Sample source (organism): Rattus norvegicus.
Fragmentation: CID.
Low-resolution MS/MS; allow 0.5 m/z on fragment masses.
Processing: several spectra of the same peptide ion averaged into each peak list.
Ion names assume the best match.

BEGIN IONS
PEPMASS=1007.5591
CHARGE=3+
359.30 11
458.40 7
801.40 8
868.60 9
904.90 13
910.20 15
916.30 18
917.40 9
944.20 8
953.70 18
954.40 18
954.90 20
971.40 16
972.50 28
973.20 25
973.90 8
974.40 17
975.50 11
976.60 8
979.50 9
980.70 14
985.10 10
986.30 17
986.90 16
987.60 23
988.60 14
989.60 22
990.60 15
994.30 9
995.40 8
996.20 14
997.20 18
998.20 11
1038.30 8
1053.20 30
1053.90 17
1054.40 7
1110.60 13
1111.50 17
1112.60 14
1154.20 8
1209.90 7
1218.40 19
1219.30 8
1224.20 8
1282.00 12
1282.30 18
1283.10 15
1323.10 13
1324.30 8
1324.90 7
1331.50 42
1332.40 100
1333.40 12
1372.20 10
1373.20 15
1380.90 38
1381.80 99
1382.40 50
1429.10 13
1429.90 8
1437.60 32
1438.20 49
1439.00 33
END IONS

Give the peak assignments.
359.30 -> y3; 458.40 -> y4; 801.40 -> y7; 916.30 -> y8; 987.60 -> y9; 986.30 -> y19 2+; 910.20 -> b18 2+; 1053.20 -> b21 2+; 1110.60 -> b22 2+; 1154.20 -> b23 2+; 1218.40 -> b24 2+; 1282.30 -> b25 2+; 1438.20 -> b28 2+; 953.70 -> b19 2+ or b9; 917.40 -> y8 13C; 988.60 -> y9 13C

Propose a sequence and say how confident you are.
#1 SPASIEVLRPLEAASAILSQADSQQVVLK - 99%